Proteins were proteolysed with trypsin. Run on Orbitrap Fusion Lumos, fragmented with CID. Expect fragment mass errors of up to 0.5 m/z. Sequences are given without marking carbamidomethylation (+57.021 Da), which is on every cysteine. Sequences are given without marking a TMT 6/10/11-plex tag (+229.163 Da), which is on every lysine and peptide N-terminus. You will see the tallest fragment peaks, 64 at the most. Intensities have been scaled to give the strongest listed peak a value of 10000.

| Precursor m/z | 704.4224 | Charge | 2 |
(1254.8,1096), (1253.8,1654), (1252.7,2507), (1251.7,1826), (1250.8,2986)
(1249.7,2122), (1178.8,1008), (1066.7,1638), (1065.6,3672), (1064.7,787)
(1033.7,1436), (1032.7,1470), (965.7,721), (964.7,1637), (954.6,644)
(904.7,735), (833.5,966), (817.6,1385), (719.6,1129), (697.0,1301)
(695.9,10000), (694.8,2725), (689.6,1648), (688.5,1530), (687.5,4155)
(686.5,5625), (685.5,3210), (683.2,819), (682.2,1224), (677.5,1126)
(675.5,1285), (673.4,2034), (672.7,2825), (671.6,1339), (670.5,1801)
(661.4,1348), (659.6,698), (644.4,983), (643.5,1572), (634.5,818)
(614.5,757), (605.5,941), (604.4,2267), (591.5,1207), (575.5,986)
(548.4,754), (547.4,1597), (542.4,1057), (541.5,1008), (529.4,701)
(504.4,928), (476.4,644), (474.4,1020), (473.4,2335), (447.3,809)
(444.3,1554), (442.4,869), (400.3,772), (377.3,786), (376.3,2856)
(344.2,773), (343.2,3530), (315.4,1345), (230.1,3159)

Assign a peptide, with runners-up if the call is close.
ITFQNAQK (confidence 99%)

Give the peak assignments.
695.9 -> precursor-H2O(2+), 1065.6 -> y7, 343.2 -> b1, 376.3 -> y1, 689.6 -> y4, 1066.7 -> y7 isotope, 964.7 -> y6, 444.3 -> b2, 1032.7 -> b7, 817.6 -> y5, 315.4 -> a1, 591.5 -> b3, 719.6 -> b4, 575.5 -> y3, 833.5 -> b5, 504.4 -> y2, 377.3 -> y1 isotope, 965.7 -> y6 isotope

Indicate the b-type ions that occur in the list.
b1, b2, b3, b4, b5 and b7.

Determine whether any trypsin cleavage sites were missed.
None.

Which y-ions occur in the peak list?
y1, y2, y3, y4, y5, y6 and y7.